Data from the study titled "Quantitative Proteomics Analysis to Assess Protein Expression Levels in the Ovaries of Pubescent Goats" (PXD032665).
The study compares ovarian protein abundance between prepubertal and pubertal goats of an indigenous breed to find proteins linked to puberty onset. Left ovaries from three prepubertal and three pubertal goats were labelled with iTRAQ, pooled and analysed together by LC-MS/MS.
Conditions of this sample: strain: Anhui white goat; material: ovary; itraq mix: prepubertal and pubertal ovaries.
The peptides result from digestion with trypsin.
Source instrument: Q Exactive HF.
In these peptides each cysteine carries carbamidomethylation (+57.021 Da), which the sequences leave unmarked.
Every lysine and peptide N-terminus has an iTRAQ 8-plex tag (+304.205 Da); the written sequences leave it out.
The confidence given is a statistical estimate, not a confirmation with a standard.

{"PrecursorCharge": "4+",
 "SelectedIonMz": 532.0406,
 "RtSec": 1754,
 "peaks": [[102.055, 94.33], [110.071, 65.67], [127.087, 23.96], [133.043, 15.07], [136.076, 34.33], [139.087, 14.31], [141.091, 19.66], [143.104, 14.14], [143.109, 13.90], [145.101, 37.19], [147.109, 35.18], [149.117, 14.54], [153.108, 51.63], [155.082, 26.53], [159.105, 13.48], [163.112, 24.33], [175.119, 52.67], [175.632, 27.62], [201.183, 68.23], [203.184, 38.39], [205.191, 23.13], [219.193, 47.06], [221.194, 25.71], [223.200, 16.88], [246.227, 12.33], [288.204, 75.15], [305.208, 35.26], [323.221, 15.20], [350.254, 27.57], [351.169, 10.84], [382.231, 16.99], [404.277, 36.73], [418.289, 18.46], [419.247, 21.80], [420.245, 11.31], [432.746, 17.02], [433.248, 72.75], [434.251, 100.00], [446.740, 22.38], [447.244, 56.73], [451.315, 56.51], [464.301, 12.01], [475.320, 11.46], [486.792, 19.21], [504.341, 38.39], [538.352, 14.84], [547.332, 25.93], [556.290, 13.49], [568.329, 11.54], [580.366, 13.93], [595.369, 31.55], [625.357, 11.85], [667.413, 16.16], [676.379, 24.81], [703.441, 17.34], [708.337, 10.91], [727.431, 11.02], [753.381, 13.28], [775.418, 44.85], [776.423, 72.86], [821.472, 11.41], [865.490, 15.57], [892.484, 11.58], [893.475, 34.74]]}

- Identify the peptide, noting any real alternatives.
  ELEAENYHDIKR
Confidence: 99%

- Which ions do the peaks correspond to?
  434.251 is b1; 102.055 is imm E; 110.071 is imm H; 175.119 is y1; 136.076 is imm Y; 547.332 is b2; 676.379 is b3; 486.792 is y5++; 625.357 is y7++; 568.329 is y6++

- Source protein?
  Spectrin beta chain (SPTBN1, A0A8C2XT25), residues 524 to 535.

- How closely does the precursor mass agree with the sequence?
  Calculation gives m/z 532.0429, hence an error of -4.3 ppm.